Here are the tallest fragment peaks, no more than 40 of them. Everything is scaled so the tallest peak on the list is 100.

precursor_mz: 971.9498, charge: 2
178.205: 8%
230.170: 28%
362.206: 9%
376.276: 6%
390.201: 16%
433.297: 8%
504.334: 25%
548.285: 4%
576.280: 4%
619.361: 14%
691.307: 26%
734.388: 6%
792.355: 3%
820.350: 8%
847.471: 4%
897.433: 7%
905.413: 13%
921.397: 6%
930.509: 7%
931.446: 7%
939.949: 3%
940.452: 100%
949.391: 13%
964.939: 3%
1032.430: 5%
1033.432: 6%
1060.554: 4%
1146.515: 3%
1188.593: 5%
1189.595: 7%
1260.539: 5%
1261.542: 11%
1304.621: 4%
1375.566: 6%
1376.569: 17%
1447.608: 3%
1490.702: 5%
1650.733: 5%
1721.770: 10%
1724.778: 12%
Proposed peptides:
- (tmt)-C(cam)WDEEM(ox)LDDAGK(tmt) [secure, 99%]
Modifications: a TMT 6/10/11-plex tag on the N-terminus, carbamidomethylation on C1, oxidation on M6 and a TMT 6/10/11-plex tag on K12 | Formula: C76[13C]8H129N17[15N]2O29S2 | Calculated mass: 1941.8854 Da | Share of listed intensity explained: 50% | Backbone bonds with an ion: 11 of 11 | Measured neutral mass: 1941.885 Da
Marked peaks:
178.205: 8% ?
230.170: 28% cleaved tag
362.206: 9% a1
376.276: 6% y1
390.201: 16% b1
433.297: 8% y2
504.334: 25% y3
548.285: 4% a2
576.280: 4% b2
619.361: 14% y4
691.307: 26% b3
734.388: 6% y5
792.355: 3% a4
820.350: 8% b4
847.471: 4% y6
897.433: 7% ?
905.413: 13% ?
921.397: 6% a5
930.509: 7% y7-64
931.446: 7% ?
939.949: 3% p-64^2+
940.452: 100% ?
949.391: 13% b5
964.939: 3% ?
1032.430: 5% b6-64
1033.432: 6% b6-64 13C
1060.554: 4% ?
1146.515: 3% ?
1188.593: 5% y9-64
1189.595: 7% ?
1260.539: 5% b8-64
1261.542: 11% ?
1304.621: 4% ?
1375.566: 6% b9-64
1376.569: 17% ?
1447.608: 3% ?
1490.702: 5% ?
1650.733: 5% ?
1721.770: 10% ?
1724.778: 12% ?

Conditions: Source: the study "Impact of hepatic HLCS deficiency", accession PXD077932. Sample species: Mus musculus. The sample: run type: fraction series; material: liver; genotype: Hlcs floxed; time: 24 h fasted; tmt mix: eGFP-injected control and iCre-injected Hlcs liver knockout; fraction: 23. The protease here was trypsin. Data were collected with HCD fragmentation on Orbitrap Fusion Lumos.